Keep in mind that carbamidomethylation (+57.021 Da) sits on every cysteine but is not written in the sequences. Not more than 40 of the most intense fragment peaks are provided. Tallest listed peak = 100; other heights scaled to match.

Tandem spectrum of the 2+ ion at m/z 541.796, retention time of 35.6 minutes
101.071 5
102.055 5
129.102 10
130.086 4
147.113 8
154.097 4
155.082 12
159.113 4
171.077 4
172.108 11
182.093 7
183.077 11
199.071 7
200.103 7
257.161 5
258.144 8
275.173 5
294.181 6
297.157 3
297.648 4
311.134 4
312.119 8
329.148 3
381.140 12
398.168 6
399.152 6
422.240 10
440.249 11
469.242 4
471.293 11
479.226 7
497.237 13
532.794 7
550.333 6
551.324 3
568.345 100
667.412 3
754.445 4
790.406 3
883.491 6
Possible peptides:
1. QAESVPPVQK, probability 99%
Formula: C47H79N13O16 | Calculated monoisotopic mass: 1081.5768 Da | Order not fixed by the main ion series: Q1-A2, P7-V8
Matched peaks:
101.071 → a1
102.055 → Imm-E
129.102 → y1-H2O
130.086 → y1-NH3
147.113 → y1
172.108 → a2
182.093 → b2-H2O
183.077 → b2-NH3
200.103 → b2
257.161 → y2-H2O
258.144 → y2-NH3
275.173 → y2
294.181 → int(VPP)
311.134 → b3-H2O
312.119 → b3-NH3
329.148 → b3
398.168 → b4-H2O
399.152 → b4-NH3
422.240 → int(PPVQ)
471.293 → y4
497.237 → b5-H2O
532.794 → prec-H2O 2+
551.324 → y5-NH3
568.345 → y5
667.412 → y6
754.445 → y7
790.406 → b8-H2O
883.491 → y8

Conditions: Digestion of the proteins employed trypsin. Acquisition was done on Q Exactive.